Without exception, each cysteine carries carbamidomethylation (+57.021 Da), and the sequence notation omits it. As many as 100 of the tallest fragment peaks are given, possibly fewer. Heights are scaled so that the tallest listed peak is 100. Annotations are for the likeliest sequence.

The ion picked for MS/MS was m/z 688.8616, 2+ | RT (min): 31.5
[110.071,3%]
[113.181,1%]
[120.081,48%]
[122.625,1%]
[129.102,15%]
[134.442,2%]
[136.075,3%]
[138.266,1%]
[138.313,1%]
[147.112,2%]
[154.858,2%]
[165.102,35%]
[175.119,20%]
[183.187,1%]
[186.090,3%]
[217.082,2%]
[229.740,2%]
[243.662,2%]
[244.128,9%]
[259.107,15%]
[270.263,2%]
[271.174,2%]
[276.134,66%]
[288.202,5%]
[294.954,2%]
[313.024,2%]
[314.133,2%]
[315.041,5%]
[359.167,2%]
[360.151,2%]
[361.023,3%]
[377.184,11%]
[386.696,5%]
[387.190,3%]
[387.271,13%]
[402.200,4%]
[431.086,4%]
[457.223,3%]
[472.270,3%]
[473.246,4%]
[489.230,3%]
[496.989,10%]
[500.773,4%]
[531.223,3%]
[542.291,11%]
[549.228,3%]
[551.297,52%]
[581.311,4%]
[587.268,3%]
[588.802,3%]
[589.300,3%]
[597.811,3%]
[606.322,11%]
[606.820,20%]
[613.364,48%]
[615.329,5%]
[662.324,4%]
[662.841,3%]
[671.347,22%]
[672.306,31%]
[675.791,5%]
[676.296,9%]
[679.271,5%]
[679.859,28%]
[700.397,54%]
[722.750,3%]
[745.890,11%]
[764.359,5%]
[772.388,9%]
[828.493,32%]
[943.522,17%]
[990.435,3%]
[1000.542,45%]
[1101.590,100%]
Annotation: [(120.081, "imm. F"), (175.119, "y1"), (244.128, "int. N(+0.98)K"), (259.107, "b2-NH3"), (271.174, "y2-NH3"), (276.134, "b2"), (288.202, "y2"), (314.133, "int. SPE"), (359.167, "b3-H2O"), (360.151, "b3-NH3"), (377.184, "b3"), (387.271, "y3"), (402.200, "int. TGN(+0.98)K"), (472.270, "y8^2"), (500.773, "y9^2"), (531.223, "b5-H2O"), (542.291, "y10-H2O^2"), (549.228, "b5"), (551.297, "y10^2"), (606.322, "y11-H2O^2"), (606.820, "y11-NH3^2"), (613.364, "y5"), (615.329, "y11^2"), (679.859, "prec-H2O^2"), (700.397, "y6"), (764.359, "b7"), (828.493, "y7"), (943.522, "y8"), (1000.542, "y9"), (1101.590, "y10")]
Candidate peptides:
1) FQTGN(+0.98)KSPEVLR [very strong]
Modified residues: deamidation on N5 | Chemical formula: C60H97N17O20 | Calculated mass: 1375.7096 Da | Bond coverage: 10 of 11 | Organism: Homo sapiens | Neutral mass: 1375.709 Da

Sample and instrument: organism=Homo sapiens. enzyme=trypsin. Tandem mass spectra were obtained by HCD.